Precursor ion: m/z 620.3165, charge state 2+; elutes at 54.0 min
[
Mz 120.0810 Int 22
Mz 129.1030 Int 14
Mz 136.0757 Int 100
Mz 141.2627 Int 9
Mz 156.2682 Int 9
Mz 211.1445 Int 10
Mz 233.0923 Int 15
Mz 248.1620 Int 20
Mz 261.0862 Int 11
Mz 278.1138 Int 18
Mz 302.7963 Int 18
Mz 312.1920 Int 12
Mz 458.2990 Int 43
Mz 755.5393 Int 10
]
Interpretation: YNFDIEPLTK
Estimated confidence: 0.85
Alternatives: n/a
Modified residues: none
Formula: C58H86N12O18
Precursor error: +0.1 ppm
Explained intensity: 80%
Measured neutral mass: 1238.618 Da
Specificity: one end was not made by the enzyme
Peak labels: 120.0810 [immonium F], 129.1030 [y(1)-18], 136.0757 [immonium Y], 211.1445 [internal-PL], 248.1620 [y(2)], 261.0862 [b(2)-17], 278.1138 [b(2)], 312.1920 [internal-PLT], 458.2990 [y(4)]

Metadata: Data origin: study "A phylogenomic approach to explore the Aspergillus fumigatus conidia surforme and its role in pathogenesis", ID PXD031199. Sample details: material: conidial surface peptides (trypsin shaving); medium: potato dextrose agar. The protein sample was treated with trypsin for digestion. The data come from Q Exactive HF.